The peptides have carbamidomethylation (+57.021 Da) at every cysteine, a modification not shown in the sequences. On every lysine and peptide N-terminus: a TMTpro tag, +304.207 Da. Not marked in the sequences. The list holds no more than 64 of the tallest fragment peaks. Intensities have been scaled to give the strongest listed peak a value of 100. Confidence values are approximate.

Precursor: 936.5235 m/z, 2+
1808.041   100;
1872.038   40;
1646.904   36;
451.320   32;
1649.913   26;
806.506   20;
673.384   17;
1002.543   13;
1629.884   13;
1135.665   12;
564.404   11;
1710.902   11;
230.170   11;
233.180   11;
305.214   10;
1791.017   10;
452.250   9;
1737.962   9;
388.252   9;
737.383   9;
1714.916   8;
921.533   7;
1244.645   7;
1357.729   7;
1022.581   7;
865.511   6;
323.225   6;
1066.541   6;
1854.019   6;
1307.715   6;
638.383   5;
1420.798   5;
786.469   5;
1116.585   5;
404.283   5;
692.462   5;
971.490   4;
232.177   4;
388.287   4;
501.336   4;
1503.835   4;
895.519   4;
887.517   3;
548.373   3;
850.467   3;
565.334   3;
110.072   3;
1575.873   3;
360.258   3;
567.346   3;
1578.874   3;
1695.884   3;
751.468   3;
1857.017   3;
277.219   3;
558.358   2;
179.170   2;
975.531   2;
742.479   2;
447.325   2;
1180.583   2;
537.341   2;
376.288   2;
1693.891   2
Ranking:
1. M(+15.99)LGDLTDNQLK, 0.99
PTMs: oxidation on M1 | Precursor error: +0.3 ppm | Matched intensity: 43% | From protein: Eukaryotic translation initiation factor 3 subunit K (EIF3K, A0A9F2NHW1) | Position in protein: 161-171 | Precursor neutral mass: 1871.032 Da
Fragment annotation:
1808.041   100 <n/a>;
1872.038   40 <precursor>;
1646.904   36 <n/a>;
451.320   32 <y1>;
1649.913   26 <n/a>;
806.506   20 <y4>;
673.384   17 <b4-CH4SO>;
1002.543   13 <b7-CH4SO>;
1629.884   13 <n/a>;
1135.665   12 <y7>;
564.404   11 <y2>;
1710.902   11 <n/a>;
230.170   11 <n/a>;
233.180   11 <n/a>;
305.214   10 <whole tag>;
1791.017   10 <n/a>;
452.250   9 <b1>;
1737.962   9 <n/a>;
388.252   9 <n/a>;
737.383   9 <b4>;
1714.916   8 <n/a>;
921.533   7 <y5>;
1244.645   7 <b9-CH4SO>;
1357.729   7 <b10-CH4SO>;
1022.581   7 <y6>;
865.511   6 <n/a>;
323.225   6 <n/a>;
1066.541   6 <b7>;
1854.019   6 <n/a>;
1307.715   6 <y9>;
638.383   5 <n/a>;
1420.798   5 <y10>;
786.469   5 <b5-CH4SO>;
1116.585   5 <b8-CH4SO>;
404.283   5 <n/a>;
692.462   5 <y3>;
971.490   4 <n/a>;
232.177   4 <n/a>;
388.287   4 <n/a>;
501.336   4 <b2-CH4SO>;
1503.835   4 <n/a>;
895.519   4 <n/a>;
887.517   3 <b6-CH4SO>;
548.373   3 <n/a>;
850.467   3 <b5>;
565.334   3 <b2>;
110.072   3 <n/a>;
1575.873   3 <n/a>;
360.258   3 <n/a>;
567.346   3 <n/a>;
1578.874   3 <n/a>;
1695.884   3 <n/a>;
751.468   3 <n/a>;
1857.017   3 <n/a>;
277.219   3 <n/a>;
558.358   2 <b3-CH4SO>;
179.170   2 <n/a>;
975.531   2 <n/a>;
742.479   2 <n/a>;
447.325   2 <n/a>;
1180.583   2 <b8>;
537.341   2 <a2>;
376.288   2 <n/a>;
1693.891   2 <n/a>

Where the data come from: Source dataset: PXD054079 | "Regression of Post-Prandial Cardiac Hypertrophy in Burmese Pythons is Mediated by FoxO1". Species sampled: Python bivittatus. Sample details: material: heart ventricle tissue; mixed: pooled feeding timepoints (TMT multiplex). Digestion protease: trypsin. What were the spectra measured on? Q Exactive HF-X. These are deconvoluted peaks, so an ion of higher charge, the precursor included, can appear at its 1+ m/z.